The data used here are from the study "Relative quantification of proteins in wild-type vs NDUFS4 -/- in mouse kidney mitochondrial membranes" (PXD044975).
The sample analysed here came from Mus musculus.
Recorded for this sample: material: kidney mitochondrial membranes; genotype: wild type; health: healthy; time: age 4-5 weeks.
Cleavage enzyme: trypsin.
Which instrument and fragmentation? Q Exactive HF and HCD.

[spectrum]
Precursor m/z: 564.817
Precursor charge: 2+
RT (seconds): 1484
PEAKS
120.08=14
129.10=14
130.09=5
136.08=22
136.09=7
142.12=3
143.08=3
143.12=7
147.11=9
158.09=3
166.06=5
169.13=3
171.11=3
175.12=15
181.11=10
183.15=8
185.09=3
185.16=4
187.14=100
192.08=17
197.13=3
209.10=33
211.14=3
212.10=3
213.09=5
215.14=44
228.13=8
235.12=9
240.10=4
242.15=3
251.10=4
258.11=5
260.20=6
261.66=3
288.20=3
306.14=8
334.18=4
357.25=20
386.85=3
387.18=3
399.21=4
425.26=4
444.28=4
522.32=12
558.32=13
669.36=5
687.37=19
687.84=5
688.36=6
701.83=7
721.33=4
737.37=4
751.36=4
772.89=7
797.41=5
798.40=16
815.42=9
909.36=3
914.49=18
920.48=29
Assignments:
129.10 → y1-H2O
130.09 → y1-NH3
147.11 → y1
183.15 → int. PI-CO
185.09 → int. SP
187.14 → a2
197.13 → b2-H2O
211.14 → int. PI
215.14 → b2
228.13 → int. VQ
240.10 → int. QE-H2O
242.15 → y5-H2O²⁺
258.11 → int. QE
260.20 → y2
357.25 → y3
399.21 → y8-H2O²⁺
444.28 → y4
558.32 → y6
669.36 → y7-H2O
687.37 → y7
797.41 → y8-H2O
798.40 → y8-NH3
815.42 → y8
914.49 → y9
Rank 1: TLVQEGGSPIK
How sure: very strong, 99%
Next best: n/a
Mods: none | Elemental formula: C49H85N13O17 | Theoretical neutral mass: 1127.6186 Da | Measured neutral mass: 1127.619 Da | Stretches of unproven order: T1-L2